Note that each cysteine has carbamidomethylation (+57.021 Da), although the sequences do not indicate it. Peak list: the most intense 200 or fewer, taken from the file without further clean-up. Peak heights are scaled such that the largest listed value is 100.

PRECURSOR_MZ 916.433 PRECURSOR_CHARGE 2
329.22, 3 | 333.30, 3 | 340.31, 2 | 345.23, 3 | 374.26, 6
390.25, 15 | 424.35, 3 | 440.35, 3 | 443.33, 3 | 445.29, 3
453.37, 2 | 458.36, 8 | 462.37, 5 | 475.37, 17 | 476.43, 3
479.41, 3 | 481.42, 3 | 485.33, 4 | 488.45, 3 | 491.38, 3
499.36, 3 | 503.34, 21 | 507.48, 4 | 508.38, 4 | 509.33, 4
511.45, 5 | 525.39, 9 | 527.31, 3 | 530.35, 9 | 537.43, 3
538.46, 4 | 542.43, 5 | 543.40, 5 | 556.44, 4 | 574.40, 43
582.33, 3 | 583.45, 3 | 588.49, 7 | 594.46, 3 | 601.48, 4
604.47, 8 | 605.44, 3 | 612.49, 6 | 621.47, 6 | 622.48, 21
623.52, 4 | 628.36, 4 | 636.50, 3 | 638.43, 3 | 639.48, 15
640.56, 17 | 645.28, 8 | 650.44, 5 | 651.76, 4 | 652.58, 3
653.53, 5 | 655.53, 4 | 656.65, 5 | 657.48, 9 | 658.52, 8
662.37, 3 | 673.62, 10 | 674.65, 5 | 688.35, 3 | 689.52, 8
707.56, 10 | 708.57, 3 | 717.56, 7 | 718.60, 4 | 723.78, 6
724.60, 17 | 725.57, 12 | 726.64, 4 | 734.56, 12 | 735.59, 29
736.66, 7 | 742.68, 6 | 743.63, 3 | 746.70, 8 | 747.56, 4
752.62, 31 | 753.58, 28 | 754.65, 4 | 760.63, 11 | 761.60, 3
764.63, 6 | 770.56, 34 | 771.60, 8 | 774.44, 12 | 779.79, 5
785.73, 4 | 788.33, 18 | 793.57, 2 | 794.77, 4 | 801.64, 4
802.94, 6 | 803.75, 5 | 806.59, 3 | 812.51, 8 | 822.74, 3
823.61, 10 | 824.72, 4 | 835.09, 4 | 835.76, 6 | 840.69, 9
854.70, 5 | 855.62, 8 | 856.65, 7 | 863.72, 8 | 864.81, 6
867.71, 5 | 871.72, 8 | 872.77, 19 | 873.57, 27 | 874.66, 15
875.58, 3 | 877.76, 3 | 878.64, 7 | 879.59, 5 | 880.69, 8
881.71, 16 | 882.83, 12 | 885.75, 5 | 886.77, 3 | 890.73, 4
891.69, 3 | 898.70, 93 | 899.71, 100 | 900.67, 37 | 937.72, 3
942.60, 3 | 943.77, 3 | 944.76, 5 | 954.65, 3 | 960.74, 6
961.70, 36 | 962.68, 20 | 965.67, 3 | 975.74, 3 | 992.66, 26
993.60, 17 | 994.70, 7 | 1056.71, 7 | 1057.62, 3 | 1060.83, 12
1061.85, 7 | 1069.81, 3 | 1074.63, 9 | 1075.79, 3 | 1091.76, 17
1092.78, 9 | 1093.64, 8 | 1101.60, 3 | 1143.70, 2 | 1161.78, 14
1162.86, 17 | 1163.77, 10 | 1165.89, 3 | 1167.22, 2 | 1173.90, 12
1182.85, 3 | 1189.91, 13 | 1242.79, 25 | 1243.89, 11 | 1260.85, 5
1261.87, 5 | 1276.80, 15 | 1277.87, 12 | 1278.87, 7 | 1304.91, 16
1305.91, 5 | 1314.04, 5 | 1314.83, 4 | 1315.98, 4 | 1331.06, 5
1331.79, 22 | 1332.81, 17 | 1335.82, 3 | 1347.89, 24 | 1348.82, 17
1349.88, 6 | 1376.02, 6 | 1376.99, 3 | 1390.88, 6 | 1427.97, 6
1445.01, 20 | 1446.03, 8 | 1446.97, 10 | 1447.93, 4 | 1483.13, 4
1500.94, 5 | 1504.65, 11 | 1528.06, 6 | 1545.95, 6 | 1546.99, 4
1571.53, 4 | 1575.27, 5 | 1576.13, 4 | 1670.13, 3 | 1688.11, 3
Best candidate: LNSAVANAVNNNGMEADK
P(correct): 0.85
Alternatives: something else (0.15)
Mods: none
Calculated mass: 1830.8530 Da
Explained intensity: 16%
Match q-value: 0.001
Order not fixed by the main ion series: L1-A4, G13-M14, A16-K18
Assigned peaks:
- 333.30: y3
- 462.37: y4
- 650.44: y6
- 764.63: y7
- 878.64: y8
- 992.66: y9
- 1091.76: y10
- 1162.86: y11
- 1276.80: y12
- 1347.89: y13
- 1446.97: y14
- 556.44: b6
- 840.69: b9
- 954.65: b10
- 1182.85: b12
- 1074.63: y10-17
- 538.46: b6-18
- 653.53: b7-17
- 724.60: b8-17
- 822.74: b9-18
- 823.61: b9-17
- 937.72: b10-17
- 824.72: b9-17+i
- 993.60: y9+i
- 1075.79: y10-17+i
- 1092.78: y10+i
- 1163.77: y11+i
- 1277.87: y12+i
- 1348.82: y13+i
- 1447.93: y14+i

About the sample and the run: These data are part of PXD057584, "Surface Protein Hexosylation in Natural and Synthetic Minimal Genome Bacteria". The study covers Mycoplasmoides genitalium G37 and Mycoplasma mycoides subsp. capri str. GM12. The sample: strain: JCVI-Syn3A; material: membrane-enriched cell fraction; genotype: synthetic minimal genome; medium: SP4 medium with 3 mg/mL maltose; time: stationary phase; extract: trypsin/Lys-C digest, C18 cleanup. Proteins were proteolysed with trypsin. The instrument in this experiment was LTQ Orbitrap Velos Pro. Expect fragment mass errors of up to 0.5 m/z.